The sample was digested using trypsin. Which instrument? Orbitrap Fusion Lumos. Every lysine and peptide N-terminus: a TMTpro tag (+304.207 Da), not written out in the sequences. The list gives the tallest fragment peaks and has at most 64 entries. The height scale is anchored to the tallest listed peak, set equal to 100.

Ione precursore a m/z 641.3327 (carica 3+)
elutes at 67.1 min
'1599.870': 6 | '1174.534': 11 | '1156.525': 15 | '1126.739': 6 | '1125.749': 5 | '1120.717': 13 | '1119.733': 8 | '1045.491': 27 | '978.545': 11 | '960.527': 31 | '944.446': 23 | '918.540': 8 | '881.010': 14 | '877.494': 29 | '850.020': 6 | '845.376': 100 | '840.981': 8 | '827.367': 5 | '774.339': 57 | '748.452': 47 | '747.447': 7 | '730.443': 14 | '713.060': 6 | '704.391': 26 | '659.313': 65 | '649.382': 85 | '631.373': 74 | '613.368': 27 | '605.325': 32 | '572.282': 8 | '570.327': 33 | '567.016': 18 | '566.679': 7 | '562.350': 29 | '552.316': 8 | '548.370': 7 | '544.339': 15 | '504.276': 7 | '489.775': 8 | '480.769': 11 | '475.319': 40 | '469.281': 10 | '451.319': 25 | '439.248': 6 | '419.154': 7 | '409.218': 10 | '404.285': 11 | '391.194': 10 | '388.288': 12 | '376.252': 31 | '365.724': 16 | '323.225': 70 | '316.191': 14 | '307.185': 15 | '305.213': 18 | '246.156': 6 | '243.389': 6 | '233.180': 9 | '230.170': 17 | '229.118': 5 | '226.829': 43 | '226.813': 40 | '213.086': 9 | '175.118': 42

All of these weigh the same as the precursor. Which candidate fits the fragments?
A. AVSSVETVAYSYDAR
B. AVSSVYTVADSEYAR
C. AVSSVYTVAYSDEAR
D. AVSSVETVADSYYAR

The answer is D, AVSSVETVADSYYAR.

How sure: very strong
Annotation:
mz,ion
175.118,y1
229.118,VE internal
246.156,y2
305.213,intact tag
376.252,b1
409.218,y3
475.319,b2
544.339,b3-H2O
562.350,b3
572.282,y4
631.373,b4-H2O
649.382,b4
659.313,y5
730.443,b5-H2O
748.452,b5
774.339,y6
827.367,y7-H2O
845.376,y7
877.494,b6
944.446,y8
960.527,b7-H2O
978.545,b7
1045.491,y9
1156.525,y10-H2O
1174.534,y10